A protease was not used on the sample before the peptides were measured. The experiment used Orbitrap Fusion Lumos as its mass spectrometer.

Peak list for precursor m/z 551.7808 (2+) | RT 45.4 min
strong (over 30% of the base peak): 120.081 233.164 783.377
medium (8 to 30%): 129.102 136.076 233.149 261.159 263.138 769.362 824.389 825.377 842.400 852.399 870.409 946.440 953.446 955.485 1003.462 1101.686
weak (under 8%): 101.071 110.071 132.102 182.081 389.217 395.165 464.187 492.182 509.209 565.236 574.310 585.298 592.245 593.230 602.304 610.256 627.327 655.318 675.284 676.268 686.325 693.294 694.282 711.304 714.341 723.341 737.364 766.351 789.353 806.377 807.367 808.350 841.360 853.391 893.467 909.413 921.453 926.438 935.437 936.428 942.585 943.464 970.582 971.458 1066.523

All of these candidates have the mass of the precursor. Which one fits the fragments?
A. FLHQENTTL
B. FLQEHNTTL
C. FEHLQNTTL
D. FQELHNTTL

Candidate B: FLQEHNTTL.

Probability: 99%
Peaks accounted for: 101.07 is imm. Q, 110.07 is imm. H, 120.08 is imm. F, 132.10 is y(1), 233.15 is y(2), 233.16 is a(2), 261.16 is b(2), 389.22 is b(3), 395.17 is QEH internal, 509.21 is QEHN internal, 585.30 is y(5), 627.33 is a(5), 655.32 is b(5), 714.34 is y(6), 769.36 is b(6), 824.39 is y(7)-18, 825.38 is y(7)-17, 842.40 is y(7), 852.40 is b(7)-18, 853.39 is b(7)-17, 870.41 is b(7), 943.46 is a(8), 953.45 is b(8)-18, 955.49 is y(8), 971.46 is b(8)
Likely interfering peptide: VGYPGRQYY/2 at m/z 551.77, with 182.08 is y(1), 686.33 is y(5), 783.38 is y(6), 921.45 is b(8), 946.44 is y(7), 1003.46 is y(8)